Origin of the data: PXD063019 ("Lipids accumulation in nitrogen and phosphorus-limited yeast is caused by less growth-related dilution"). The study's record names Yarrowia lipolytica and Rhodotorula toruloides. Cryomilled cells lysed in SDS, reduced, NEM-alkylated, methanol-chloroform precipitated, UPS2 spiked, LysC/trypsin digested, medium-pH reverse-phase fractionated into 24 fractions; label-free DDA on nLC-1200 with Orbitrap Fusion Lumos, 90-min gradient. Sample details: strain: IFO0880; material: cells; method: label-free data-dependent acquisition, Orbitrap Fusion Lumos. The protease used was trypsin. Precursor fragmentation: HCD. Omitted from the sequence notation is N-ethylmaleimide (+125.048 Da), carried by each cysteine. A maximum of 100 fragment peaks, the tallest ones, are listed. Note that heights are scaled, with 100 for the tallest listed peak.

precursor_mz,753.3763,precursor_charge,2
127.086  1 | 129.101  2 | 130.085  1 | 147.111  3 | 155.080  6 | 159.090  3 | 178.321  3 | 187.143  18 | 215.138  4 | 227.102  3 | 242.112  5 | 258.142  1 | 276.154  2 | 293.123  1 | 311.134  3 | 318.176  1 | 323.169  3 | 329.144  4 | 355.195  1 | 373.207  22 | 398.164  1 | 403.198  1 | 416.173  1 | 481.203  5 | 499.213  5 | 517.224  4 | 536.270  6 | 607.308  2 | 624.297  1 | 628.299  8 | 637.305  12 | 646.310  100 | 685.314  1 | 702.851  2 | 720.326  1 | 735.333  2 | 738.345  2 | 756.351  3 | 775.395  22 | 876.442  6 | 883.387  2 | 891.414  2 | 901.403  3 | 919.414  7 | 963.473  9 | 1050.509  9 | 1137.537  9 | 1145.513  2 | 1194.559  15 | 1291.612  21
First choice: TLPGSSSTPAAYPEK (firm)
Chemical formula: C66H104N16O24; Share of listed intensity explained: 84%; Bonds covered: 13 of 14; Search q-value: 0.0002; Specificity: one end was not made by the enzyme
Ion assignments: 127.086 (int PG-CO), 129.101 (y1-H2O), 130.085 (y1-NH3), 147.111 (y1), 155.080 (int PG), 187.143 (a2), 215.138 (b2), 227.102 (int PE), 242.112 (int PGS), 258.142 (y2-H2O), 276.154 (y2), 329.144 (int PGSS), 355.195 (y3-H2O), 373.207 (y3), 403.198 (int PAAY), 416.173 (int PGSSS), 517.224 (int PGSSST), 536.270 (y4), 607.308 (y5), 637.305 (y13-H2O²⁺), 646.310 (y13²⁺), 702.851 (y14²⁺), 775.395 (y7), 876.442 (y8), 963.473 (y9), 1050.509 (y10), 1137.537 (y11), 1194.559 (y12), 1291.612 (y13)